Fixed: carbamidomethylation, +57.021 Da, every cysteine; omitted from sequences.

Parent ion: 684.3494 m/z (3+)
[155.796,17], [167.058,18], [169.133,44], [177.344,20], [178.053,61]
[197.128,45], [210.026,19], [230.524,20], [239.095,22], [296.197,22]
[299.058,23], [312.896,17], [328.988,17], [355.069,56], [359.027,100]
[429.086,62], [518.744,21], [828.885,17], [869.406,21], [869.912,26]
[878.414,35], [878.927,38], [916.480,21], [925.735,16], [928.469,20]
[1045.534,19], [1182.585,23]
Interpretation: VPVVNSSWHEENGQTVIR (90%)
Mods: none | Elemental formula: C89H139N27O29 | Calculated mass: 2050.0232 Da | Error: +1.5 ppm | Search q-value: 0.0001 | Source protein: Acetyltransferase component of pyruvate dehydrogenase complex (ASPBRDRAFT_42030, A0A1L9UKU3) | Protein positions: 320-337 | Organism: Aspergillus brasiliensis | Neutral mass: 2050.026 Da
Matched peaks: 169.13: a(2), 197.13: b(2), 296.20: b(3), 828.89: y(14)++, 869.41: y(15)-H2O++, 869.91: y(15)-NH3++, 878.41: y(15)++, 916.48: y(8), 1045.53: y(9), 1182.59: y(10)

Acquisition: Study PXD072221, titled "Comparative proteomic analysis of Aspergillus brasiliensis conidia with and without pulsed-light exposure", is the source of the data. Source organism: Aspergillus brasiliensis CBS 101740. Sample details: strain: CBS 101740; material: conidia; treatment: pulsed light; dose: 1.24 J/cm2. The enzyme used for digestion was trypsin. Data were collected on Q Exactive HF.